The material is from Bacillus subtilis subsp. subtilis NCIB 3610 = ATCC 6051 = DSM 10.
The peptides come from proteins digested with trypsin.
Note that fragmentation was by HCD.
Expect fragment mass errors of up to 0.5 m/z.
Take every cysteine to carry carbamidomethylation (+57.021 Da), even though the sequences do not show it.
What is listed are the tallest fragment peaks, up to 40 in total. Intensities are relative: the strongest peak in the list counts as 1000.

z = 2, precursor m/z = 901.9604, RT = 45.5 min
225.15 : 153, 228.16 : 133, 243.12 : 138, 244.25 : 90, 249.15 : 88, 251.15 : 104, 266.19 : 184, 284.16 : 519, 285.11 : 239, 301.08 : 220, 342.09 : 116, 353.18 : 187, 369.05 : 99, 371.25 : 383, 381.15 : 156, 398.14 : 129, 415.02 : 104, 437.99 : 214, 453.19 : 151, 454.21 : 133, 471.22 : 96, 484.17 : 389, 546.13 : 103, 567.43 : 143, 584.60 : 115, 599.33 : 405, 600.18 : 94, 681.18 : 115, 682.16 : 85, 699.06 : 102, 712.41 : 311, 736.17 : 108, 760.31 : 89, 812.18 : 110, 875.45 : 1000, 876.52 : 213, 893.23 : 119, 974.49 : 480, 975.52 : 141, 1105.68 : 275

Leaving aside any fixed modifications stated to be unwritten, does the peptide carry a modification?
The answer is no.

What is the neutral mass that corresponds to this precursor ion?
1801.906 Da. Working: subtract the proton mass 1.00728 from the m/z, then multiply by 2.

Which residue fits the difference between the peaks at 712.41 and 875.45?
The spacing of 163.04 matches tyrosine (Y), whose residue mass is 163.06.

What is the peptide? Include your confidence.
LGINGENMVYLDLSHK
P(correct): 0.99

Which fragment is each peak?
266.19 = b3-H2O+ or y2-H2O+; 284.16 = y2+ or b3+; 353.18 = y3-H2O+; 371.25 = y3+; 381.15 = b4-NH3+; 398.14 = b4+; 484.17 = y4+; 599.33 = y5+; 600.18 = y5+ 13C; 712.41 = y6+; 760.31 = y13++; 875.45 = y7+; 876.52 = y7+ 13C; 893.23 = prec-H2O++; 974.49 = y8+; 975.52 = y8+ 13C; 1105.68 = y9+

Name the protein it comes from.
Succinate dehydrogenase flavoprotein subunit (sdhA, P08065), residues 301 to 316.

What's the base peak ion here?
The peak at m/z 875.45 is y7+: the last 7 residues (YLDLSHK), charge 1+.

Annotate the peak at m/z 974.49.
What appears at m/z 974.49 is y8+, namely the last 8 residues (VYLDLSHK), charge 1+.